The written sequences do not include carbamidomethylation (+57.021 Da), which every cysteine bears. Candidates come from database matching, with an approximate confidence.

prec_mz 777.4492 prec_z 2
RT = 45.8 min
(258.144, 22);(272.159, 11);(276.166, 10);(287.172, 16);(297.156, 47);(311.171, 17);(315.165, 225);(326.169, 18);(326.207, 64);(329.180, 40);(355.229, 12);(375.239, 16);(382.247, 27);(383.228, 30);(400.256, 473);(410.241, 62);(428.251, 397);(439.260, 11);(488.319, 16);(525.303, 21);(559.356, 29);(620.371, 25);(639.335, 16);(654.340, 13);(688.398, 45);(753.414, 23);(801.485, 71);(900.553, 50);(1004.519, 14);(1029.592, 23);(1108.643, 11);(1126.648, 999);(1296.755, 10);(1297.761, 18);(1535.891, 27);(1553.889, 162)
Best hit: TGVGIPEVLEAIVTR, 99%
PTMs: none; Molecular formula: C69H120N18O22; Theoretical neutral mass: 1552.8825 Da; Precursor mass error: +0.9 ppm; Share of listed intensity explained: 91%; Cleavages seen: 11 of 14; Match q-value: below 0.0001
Identified fragments:
1126.648  y10
400.256  a5
428.251  b5
315.165  b4
1553.889  precursor
801.485  y7
410.241  b5-H2O
900.553  y8
297.156  b4-H2O
688.398  y6
559.356  y5
620.371  y11^2
1029.592  y9
753.414  b8
258.144  b3
525.303  b6
326.169  int. PEV
287.172  a4
639.335  int. PEVLEA
375.239  y3
488.319  y4
654.340  b7
1108.643  y10-H2O
276.166  y2
1296.755  y12

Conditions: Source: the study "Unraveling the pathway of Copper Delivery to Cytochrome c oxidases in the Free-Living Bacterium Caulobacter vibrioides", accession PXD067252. Organism of origin: Caulobacter vibrioides NA1000. Protein cleavage by trypsin. Measurements were performed with timsTOF Pro as the instrument.